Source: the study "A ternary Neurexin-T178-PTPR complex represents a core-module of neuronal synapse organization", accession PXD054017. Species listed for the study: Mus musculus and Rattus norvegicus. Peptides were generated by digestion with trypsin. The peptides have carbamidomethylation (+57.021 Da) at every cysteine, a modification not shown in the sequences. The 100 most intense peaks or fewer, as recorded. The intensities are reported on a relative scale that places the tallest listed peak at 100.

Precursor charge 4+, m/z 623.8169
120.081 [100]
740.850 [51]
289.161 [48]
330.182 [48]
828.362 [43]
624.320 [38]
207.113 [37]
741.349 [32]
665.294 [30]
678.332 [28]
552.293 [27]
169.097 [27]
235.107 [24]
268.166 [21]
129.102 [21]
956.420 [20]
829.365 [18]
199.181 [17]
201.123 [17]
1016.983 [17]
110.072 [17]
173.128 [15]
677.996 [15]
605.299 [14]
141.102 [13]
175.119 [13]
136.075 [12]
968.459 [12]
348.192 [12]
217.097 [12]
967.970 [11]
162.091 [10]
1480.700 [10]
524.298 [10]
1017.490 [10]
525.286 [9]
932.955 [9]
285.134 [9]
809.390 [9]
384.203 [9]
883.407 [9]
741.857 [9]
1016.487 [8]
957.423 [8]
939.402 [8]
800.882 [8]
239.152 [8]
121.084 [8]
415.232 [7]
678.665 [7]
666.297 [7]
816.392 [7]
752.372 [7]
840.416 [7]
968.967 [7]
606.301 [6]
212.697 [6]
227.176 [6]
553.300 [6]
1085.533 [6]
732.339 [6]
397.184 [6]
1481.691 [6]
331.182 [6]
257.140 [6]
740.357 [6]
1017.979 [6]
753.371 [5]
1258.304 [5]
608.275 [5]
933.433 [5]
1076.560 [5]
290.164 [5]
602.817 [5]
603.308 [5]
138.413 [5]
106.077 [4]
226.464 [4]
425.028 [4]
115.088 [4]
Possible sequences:
1. FSILPAVFHPGNQKQYGGFDNR (firm, 99%)
Modifications: none | Precursor mass error: -0.5 ppm | Matched intensity: 77% | Bonds covered: 12 of 21 | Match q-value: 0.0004 | Precursor neutral mass: 2491.238 Da | Order not fixed by the main ion series: F1-S2, A6-F8, P10-K14, G18-D20
Matched peaks: 110.072: H immonium, 120.081: F immonium, 121.084: F immonium iso1, 136.075: Y immonium, 141.102: int(PA-CO), 169.097: int(PA), 173.128: int(SI-CO), 175.119: y1, 199.181: int(IL-CO), 201.123: int(SI), 207.113: a2, 217.097: b2-H2O, 227.176: int(IL), 235.107: b2, 257.140: int(FH-CO), 268.166: int(PAV), 285.134: int(FH), 289.161: y2, 290.164: y2 iso1, 330.182: b3-H2O, 348.192: b3, 384.203: int(VFH), 397.184: int(PGNQ), 415.232: int(PAVF), 552.293: int(PAVFH), 553.300: int(PAVFH) iso1, 608.275: y5, 665.294: y6, 666.297: y6 iso1, 677.996: y18³⁺, 678.332: y18³⁺ iso1, 678.665: y18³⁺ iso2, 732.339: y13-NH3²⁺, 740.850: y13²⁺, 741.349: y13²⁺ iso1, 741.857: y13²⁺ iso2, 809.390: y14²⁺, 828.362: y7, 829.365: y7 iso1, 939.402: y8-NH3, 956.420: y8, 957.423: y8 iso1, 967.970: y17²⁺, 1016.487: y18²⁺, 1016.983: y18²⁺ iso1, 1017.490: y18²⁺ iso2, 1480.700: y13, 1481.691: y13 iso1